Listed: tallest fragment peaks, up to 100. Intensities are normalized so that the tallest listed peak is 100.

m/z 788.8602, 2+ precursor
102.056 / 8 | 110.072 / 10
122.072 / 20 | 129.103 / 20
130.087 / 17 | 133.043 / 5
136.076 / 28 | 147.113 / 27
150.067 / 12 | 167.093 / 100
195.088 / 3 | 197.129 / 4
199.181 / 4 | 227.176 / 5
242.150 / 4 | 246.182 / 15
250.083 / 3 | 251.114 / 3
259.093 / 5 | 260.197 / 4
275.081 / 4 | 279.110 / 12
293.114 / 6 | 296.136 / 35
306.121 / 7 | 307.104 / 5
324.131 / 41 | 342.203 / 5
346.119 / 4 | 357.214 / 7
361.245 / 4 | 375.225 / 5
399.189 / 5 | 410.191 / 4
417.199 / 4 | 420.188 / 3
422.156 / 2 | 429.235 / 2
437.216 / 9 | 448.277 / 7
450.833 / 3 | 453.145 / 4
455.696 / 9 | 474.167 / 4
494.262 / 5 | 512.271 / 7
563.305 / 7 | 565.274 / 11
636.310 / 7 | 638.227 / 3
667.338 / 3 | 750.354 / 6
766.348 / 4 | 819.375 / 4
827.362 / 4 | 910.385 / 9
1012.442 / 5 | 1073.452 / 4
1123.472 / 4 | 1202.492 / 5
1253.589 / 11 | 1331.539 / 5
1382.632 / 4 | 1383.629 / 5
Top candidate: H[+57.0215]ELQANC[+57.0215]YEEVK [65%]; or [+57.0215]-HELQANC[+57.0215]YEEVK [25%]
The doubt is over which residue is modified.
Source protein: Cofilin 1 (CFL1, F7DXG8); Protein's organism: Equus caballus; Precursor neutral mass: 1575.706 Da
Peak labels for the leading candidate: 102.06 is imm. E, 110.07 is imm. H, 129.10 is y1-H2O, 130.09 is y1-NH3, 133.04 is imm. C(cam), 136.08 is imm. Y, 147.11 is y1, 167.09 is a1, 242.15 is internal LQ, 246.18 is y2, 259.09 is internal EE, 275.08 is internal NC[+57.0215], 293.11 is internal YE, 296.14 is a2, 306.12 is b2-H2O, 324.13 is b2, 346.12 is internal ANC[+57.0215], 357.21 is y3-H2O, 375.23 is y3, 422.16 is internal YEE, 437.22 is b3, 453.15 is internal C[+57.0215]YE, 455.70 is b7++, 565.27 is b4, 636.31 is b5, 667.34 is y5, 750.35 is b6, 827.36 is y6, 910.39 is b7, 1012.44 is y8, 1073.45 is b8, 1123.47 is y9-NH3, 1202.49 is b9, 1253.59 is y10, 1331.54 is b10, 1382.63 is y11, 1383.63 is y11 isotope

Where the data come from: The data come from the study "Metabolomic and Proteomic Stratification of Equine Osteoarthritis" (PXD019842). Sample from Equus caballus. Experimental condition: material: synovial fluid; extract: ProteoMiner depleted. The proteins underwent trypsin digestion. The spectra were recorded on Q Exactive.